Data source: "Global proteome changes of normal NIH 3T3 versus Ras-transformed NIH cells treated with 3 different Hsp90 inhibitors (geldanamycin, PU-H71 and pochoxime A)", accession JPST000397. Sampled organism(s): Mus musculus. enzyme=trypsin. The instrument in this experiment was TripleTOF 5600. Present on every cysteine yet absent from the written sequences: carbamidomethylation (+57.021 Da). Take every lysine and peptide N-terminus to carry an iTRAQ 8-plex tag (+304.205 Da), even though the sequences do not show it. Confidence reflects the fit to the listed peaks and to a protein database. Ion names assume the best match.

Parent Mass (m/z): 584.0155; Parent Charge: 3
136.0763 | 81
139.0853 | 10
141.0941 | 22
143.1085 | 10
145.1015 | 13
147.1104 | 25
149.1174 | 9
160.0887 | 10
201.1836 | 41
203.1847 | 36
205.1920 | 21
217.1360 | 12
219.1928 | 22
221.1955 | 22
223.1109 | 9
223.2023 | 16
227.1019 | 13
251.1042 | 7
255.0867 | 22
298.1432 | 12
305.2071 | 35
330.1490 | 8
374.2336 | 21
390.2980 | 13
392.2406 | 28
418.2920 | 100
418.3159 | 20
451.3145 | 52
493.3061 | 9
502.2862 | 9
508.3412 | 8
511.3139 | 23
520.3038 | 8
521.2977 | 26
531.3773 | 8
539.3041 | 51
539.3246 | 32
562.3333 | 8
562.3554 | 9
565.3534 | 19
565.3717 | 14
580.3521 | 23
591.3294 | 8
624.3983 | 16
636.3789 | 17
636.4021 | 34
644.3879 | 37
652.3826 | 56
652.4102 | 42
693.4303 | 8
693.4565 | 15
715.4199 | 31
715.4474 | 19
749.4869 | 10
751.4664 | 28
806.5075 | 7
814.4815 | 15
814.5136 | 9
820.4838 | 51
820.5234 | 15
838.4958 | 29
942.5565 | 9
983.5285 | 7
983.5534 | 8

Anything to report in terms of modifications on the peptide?
No.

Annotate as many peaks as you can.
451.3145 is y1, 565.3534 is y2, 636.4021 is y3, 749.4869 is y4, 392.2406 is b1, 539.3041 is b2, 652.3826 is b3, 751.4664 is b4, 838.4958 is b5, 521.2977 is b2-18, 820.4838 is b5-18, 983.5534 is b6-18, 511.3139 is a2, 624.3983 is a3, 136.0763 is imm. Y

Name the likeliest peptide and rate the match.
SFLVSYIANK, firm, 99%

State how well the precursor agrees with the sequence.
m/z (calc) = 584.0168; error = -2.3 ppm.

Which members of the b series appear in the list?
b1, b2, b3, b4 and b5.